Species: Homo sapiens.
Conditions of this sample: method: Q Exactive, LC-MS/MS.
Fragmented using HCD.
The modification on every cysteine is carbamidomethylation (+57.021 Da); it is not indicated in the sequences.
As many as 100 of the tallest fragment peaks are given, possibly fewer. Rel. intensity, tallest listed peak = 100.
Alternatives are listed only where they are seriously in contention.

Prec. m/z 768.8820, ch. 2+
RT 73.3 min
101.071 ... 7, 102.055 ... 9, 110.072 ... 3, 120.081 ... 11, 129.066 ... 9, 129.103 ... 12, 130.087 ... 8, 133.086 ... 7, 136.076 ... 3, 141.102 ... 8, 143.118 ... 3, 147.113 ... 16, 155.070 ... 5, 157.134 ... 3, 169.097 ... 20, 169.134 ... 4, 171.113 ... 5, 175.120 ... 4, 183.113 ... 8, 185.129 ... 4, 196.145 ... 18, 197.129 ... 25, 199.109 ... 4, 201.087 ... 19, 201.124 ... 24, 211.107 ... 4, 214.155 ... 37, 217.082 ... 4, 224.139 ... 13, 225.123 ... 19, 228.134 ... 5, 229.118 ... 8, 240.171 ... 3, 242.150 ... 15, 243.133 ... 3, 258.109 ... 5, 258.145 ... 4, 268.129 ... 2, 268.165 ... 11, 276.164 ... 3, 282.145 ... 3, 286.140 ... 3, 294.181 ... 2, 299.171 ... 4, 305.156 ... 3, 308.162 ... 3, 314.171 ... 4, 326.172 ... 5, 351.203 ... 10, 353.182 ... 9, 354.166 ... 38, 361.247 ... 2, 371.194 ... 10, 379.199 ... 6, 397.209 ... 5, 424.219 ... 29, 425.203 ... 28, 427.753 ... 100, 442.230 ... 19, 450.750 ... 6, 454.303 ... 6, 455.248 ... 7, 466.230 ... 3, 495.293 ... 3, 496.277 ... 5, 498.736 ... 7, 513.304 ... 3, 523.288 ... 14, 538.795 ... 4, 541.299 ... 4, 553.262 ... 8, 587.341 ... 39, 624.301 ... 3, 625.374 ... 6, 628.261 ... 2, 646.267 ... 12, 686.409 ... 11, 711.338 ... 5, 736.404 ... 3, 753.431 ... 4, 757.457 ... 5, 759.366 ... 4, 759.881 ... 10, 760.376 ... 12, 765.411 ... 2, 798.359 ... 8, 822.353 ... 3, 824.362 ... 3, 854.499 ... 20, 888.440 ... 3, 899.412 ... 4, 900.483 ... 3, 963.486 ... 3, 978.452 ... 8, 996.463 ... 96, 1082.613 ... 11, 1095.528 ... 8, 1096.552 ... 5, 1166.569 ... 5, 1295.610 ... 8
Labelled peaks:
147.113: y1
294.181: y2
351.203: y3
466.230: y4
553.262: y5
624.301: y6
711.338: y7
798.359: y8
899.412: y9
996.463: y10
498.736: y10^2
1095.528: y11
1166.569: y12
1295.610: y13
242.150: b2
371.194: b3
442.230: b4
541.299: b5
129.103: y1-H2O
130.087: y1-NH3
978.452: y10-H2O
224.139: b2-H2O
225.123: b2-NH3
353.182: b3-H2O
354.166: b3-NH3
424.219: b4-H2O
425.203: b4-NH3
523.288: b5-H2O
101.071: a1
214.155: a2
513.304: a5
759.881: precursor-H2O^2
143.118: AV-CO internal
169.134: VP-CO internal
171.113: AV internal
197.129: VP internal
199.109: PT internal
201.087: EA internal
243.133: IE internal
268.129: PTS-H2O internal
268.165: AVP internal
286.140: PTS internal
314.171: IEA internal
397.209: EAVP internal
102.055: Imm-E
120.081: Imm-F
760.376: precursor-H2O^2 iso1
Peptide matches:
1. QIEAVPTSSASDGFK - very high
Modifications: none; Formula: C66H105N17O25; Precursor mass error: +1.8 ppm; Explained intensity: 57%; Backbone bonds with an ion: 13 of 14; From protein: Sterol carrier protein 2 (SCP2, P22307); Position in protein: 418-432; Order not fixed by the main ion series: Q1-I2